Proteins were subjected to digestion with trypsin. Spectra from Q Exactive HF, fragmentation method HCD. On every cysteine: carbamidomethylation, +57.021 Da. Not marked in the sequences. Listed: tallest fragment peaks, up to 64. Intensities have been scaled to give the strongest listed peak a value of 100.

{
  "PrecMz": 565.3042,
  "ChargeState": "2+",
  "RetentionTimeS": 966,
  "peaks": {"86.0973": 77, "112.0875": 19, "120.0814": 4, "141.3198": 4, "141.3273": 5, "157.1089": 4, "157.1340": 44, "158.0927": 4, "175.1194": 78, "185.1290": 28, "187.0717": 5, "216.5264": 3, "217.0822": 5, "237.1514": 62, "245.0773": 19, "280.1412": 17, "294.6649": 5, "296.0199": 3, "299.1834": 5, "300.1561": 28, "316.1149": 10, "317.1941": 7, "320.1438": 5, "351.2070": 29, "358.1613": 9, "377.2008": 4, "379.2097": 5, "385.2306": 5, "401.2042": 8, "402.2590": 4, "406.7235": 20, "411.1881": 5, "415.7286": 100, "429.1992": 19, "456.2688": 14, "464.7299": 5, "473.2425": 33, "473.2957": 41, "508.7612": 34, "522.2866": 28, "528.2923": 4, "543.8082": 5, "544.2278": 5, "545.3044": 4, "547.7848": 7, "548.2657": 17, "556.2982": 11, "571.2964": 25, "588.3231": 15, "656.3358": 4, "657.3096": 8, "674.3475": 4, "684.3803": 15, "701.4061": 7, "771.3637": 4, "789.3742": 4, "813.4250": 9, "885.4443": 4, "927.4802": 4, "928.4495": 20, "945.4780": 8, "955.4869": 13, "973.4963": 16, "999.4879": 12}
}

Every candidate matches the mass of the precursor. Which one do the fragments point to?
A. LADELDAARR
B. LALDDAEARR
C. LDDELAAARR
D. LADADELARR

A, sequence LADELDAARR. b and y ions that find a matching peak: 16 for A, 7 for B, 6 for C and 9 for D.

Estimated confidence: 0.99
Assignments: {"415.7286": "y7²⁺", "175.1194": "y1", "86.0973": "immonium L/I", "157.1340": "a2", "473.2957": "y4", "508.7612": "y9²⁺", "473.2425": "y8²⁺", "351.2070": "y6²⁺", "185.1290": "b2", "300.1561": "b3", "571.2964": "y5-NH3", "406.7235": "y7-H2O²⁺", "928.4495": "y8-NH3", "429.1992": "b4", "245.0773": "int DE", "112.0875": "immonium R-NH3", "588.3231": "y5", "684.3803": "y6-NH3", "456.2688": "y4-NH3", "955.4869": "b9", "999.4879": "y9-NH3", "556.2982": "parent-H2O²⁺", "316.1149": "int ADE", "813.4250": "y7-NH3", "358.1613": "int DEL", "945.4780": "y8", "657.3096": "b6", "401.2042": "a4", "701.4061": "y6", "464.7299": "y8-NH3²⁺", "385.2306": "y3-NH3", "187.0717": "int AD", "217.0822": "int DE-CO", "294.6649": "y5²⁺", "411.1881": "b4-H2O", "299.1834": "int AAR", "158.0927": "y1-NH3", "402.2590": "y3", "157.1089": "y1-H2O"}